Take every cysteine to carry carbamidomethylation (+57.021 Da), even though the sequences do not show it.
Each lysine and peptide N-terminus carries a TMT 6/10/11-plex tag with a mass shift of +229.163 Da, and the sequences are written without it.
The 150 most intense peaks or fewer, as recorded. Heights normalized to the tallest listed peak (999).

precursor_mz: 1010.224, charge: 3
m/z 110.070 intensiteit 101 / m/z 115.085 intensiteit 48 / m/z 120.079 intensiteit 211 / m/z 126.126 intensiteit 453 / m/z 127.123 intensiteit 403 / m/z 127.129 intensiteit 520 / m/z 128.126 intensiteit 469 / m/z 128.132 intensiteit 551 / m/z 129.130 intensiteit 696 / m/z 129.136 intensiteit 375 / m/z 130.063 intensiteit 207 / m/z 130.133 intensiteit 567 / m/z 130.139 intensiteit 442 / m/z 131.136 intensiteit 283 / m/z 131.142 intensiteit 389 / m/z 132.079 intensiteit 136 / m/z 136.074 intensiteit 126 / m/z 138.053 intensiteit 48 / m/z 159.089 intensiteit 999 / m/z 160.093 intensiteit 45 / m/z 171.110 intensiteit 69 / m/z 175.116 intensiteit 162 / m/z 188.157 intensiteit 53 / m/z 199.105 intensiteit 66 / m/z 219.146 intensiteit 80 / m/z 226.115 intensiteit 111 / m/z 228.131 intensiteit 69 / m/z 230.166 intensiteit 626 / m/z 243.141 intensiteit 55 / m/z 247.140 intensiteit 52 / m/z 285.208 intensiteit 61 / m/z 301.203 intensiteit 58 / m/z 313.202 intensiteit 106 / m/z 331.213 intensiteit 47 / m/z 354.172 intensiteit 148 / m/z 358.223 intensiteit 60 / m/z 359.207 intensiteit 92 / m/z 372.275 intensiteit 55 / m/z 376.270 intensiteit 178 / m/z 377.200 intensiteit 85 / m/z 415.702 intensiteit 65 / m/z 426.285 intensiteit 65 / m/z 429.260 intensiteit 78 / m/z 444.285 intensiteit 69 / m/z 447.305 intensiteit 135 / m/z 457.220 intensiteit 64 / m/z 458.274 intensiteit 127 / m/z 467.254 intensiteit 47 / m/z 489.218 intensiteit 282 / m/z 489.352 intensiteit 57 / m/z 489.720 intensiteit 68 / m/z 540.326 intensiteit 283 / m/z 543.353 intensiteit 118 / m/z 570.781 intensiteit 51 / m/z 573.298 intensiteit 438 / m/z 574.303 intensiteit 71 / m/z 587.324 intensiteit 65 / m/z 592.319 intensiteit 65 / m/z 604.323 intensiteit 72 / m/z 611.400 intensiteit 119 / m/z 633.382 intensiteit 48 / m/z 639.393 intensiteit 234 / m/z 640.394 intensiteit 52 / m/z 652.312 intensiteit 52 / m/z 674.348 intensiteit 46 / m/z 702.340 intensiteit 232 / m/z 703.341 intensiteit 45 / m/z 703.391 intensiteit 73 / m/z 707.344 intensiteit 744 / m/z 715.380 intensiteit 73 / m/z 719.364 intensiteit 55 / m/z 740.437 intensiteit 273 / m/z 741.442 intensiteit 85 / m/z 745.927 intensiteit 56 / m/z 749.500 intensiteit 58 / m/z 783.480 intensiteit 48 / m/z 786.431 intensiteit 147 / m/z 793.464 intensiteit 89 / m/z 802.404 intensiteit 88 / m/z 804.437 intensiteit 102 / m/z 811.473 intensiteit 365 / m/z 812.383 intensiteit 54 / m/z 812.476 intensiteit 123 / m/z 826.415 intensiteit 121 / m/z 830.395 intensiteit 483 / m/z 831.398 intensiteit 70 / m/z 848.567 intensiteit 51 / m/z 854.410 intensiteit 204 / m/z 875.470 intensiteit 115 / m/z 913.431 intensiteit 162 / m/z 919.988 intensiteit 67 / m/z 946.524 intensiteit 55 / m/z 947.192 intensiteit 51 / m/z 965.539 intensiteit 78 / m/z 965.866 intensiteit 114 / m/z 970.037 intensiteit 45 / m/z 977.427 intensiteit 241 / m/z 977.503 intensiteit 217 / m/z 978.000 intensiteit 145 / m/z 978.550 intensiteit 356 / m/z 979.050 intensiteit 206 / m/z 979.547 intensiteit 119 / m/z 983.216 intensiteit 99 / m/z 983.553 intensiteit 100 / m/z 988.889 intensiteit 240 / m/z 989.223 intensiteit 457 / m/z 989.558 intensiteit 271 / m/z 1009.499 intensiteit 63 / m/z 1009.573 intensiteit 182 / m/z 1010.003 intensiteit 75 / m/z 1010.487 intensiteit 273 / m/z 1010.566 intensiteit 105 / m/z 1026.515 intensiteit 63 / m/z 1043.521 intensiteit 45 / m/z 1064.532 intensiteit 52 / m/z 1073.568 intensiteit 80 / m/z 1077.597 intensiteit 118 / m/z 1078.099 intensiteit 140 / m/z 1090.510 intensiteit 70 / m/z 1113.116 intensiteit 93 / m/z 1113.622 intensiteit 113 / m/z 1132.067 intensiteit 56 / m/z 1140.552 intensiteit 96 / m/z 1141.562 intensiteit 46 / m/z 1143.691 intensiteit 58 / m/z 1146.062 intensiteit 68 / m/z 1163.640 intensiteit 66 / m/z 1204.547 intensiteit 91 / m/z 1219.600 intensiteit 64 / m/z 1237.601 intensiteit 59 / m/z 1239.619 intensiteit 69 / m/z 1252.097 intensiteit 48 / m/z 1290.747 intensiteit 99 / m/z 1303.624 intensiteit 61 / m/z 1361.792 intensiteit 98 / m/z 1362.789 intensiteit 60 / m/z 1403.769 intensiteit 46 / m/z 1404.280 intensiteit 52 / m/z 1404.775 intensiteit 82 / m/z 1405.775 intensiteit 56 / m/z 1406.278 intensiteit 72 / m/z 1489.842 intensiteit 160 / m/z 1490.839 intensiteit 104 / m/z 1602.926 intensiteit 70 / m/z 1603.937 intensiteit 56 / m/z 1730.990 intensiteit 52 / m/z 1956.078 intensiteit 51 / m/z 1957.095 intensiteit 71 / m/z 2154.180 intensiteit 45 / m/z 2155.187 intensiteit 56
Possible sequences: {"M(+15.99)LNVTAPTPQQLQAFKNEVGVLR": "secure, 99%"}
PTMs: oxidation on M1 | Elemental formula: C129[13C]8H228N34[15N]2O38S | Monoisotopic mass: 3027.6945 Da | Share of listed intensity explained: 53% | Backbone bonds with an ion: 15 of 22 | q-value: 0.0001 | Source protein: Serine/threonine-protein kinase B-raf (Braf, P28028) | Observed mass: 3027.650 Da | Order not shown by the fragments: L2-N3, P7-T8, P9-Q10, K16-E18, G20-L22
Fragment matches: y1+ (175.116), y4+ (444.285), y5+ (543.353), y8+ (1143.691), y9+ (1290.747), y10+ (1361.792), y11+ (1489.842), y12+ (1602.926), y13+ (1730.990), y15+ (1956.078), y15++ (978.550), y17+ (2154.180), y17++ (1077.597), y18++ (1113.116), y19++ (1163.640), b1+ (377.200), b3+ (604.323), b4+ (703.391), b5+ (804.437), b6+ (875.470), b8+ (1073.568), y15-NH3++ (970.037), b2-CH4SO+ (426.285), b3-CH4SO+ (540.326), b4-CH4SO+ (639.393), b5-CH4SO+ (740.437), b5-H2O+ (786.431), b6-CH4SO+ (811.473), b8-CH4SO+ (1009.573), parent-CH4SO+++ (988.889), F immonium (120.079), cleaved tag (230.166), reporter ion (126.126), reporter ion (127.123), reporter ion (127.129), reporter ion (128.126), reporter ion (128.132), reporter ion (129.130), reporter ion (129.136), reporter ion (130.133), reporter ion (130.139), reporter ion (131.136), reporter ion (131.142), b4-CH4SO+ iso1 (640.394), b5-CH4SO+ iso1 (741.442), b6-CH4SO+ iso1 (812.476), y15++ iso1 (979.050), y15++ iso2 (979.547), parent-CH4SO+++ iso1 (989.223), parent-CH4SO+++ iso2 (989.558), y17++ iso1 (1078.099), y18++ iso1 (1113.622), y10+ iso1 (1362.789), y11+ iso1 (1490.839), y12+ iso1 (1603.937), y15+ iso1 (1957.095), y17+ iso1 (2155.187)

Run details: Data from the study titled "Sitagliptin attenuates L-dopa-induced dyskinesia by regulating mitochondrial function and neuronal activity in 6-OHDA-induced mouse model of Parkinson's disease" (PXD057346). The specimen is from Mus musculus. Experimental condition: run type: fraction series; material: striatum; mixed conditions: vehicle + L-dopa and sitagliptin + L-dopa; fraction: fraction 01. Protease: trypsin. Mass spectrometer Orbitrap Exploris 240, fragmentation HCD.